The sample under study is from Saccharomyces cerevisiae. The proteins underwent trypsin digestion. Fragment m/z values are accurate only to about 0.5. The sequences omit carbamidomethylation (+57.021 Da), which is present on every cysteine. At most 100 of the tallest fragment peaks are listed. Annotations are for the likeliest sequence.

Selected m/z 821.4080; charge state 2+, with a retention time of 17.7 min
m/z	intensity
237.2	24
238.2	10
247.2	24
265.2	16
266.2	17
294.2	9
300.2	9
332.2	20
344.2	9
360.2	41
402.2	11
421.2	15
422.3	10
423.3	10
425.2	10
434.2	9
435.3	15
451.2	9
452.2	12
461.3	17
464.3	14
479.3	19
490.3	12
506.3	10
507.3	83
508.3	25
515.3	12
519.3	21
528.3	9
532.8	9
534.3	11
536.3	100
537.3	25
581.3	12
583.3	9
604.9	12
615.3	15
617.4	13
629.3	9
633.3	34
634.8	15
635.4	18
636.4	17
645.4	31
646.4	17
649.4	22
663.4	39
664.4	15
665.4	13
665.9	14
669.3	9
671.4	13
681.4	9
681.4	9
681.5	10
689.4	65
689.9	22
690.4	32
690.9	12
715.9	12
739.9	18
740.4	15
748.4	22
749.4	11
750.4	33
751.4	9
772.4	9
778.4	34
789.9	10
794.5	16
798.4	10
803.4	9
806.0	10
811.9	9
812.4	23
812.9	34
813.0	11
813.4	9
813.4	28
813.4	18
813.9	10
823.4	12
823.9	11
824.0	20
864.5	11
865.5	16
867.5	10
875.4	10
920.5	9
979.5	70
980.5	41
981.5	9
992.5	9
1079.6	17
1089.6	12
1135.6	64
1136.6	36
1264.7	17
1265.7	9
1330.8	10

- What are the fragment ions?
  536.3 [y4], 507.3 [b4], 979.5 [y8], 689.4 [y12^2], 1135.6 [y10], 360.2 [b3-18], 980.5 [y8 iso1], 663.4 [b6], 1136.6 [y10 iso1], 778.4 [b7], 750.4 [y6], 645.4 [b6-18], 508.3 [b4 iso1], 537.3 [y4 iso1], 247.2 [b2-18], 237.2 [a2], 812.4 [precursor-18^2], 649.4 [y5], 519.3 [y4-17], 479.3 [a4], 635.4 [a6], 739.9 [y13^2], 646.4 [b6-18 iso1], 1264.7 [y11], 265.2 [b2], 664.4 [b6 iso1], 490.3 [y8^2 or b4-17], 1089.6 [b10-17], 864.5 [y7], 422.3 [y3], 875.4 [b8-17], 294.2 [y2], 1265.7 [y11 iso1], 751.4 [y6 iso1]

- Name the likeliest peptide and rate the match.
  YTIEGVDNTINQFK
Reliability: very strong

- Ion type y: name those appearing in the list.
  y2, y3, y4, y5, y6, y7, y8, y10, y11, y12 and y13.

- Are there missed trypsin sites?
  None.